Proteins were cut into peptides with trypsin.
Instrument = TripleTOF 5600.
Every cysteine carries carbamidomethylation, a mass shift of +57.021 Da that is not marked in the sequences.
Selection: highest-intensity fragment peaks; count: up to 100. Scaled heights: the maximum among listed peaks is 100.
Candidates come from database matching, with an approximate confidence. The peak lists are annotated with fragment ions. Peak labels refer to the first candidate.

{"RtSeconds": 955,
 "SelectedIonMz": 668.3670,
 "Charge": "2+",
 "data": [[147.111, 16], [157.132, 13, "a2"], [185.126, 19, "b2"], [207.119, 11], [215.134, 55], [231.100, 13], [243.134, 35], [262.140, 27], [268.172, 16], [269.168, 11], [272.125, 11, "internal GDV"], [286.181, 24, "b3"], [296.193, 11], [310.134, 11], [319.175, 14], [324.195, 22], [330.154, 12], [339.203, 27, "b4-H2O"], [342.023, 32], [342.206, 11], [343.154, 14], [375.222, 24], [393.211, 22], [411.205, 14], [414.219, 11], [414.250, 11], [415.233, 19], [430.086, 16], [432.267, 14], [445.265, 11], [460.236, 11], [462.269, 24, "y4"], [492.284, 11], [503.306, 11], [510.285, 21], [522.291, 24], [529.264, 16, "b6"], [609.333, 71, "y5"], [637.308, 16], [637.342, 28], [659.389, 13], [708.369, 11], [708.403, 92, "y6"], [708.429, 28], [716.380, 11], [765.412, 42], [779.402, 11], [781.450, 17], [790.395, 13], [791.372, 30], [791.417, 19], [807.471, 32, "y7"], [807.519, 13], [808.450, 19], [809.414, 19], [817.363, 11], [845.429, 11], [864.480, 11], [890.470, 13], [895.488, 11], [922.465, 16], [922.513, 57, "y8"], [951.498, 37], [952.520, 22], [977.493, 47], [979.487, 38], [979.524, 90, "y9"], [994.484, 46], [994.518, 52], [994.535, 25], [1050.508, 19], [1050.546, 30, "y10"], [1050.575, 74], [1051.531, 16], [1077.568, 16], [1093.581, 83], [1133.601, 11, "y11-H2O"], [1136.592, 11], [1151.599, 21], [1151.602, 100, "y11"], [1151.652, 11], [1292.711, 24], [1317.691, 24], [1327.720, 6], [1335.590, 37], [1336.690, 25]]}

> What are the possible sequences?
ALTAGDVVFSLSR
Certainty: very strong, 99%
Other candidates: none

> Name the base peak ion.
m/z 1151.602: y11, the last 11 residues (TAGDVVFSLSR), charge 1+.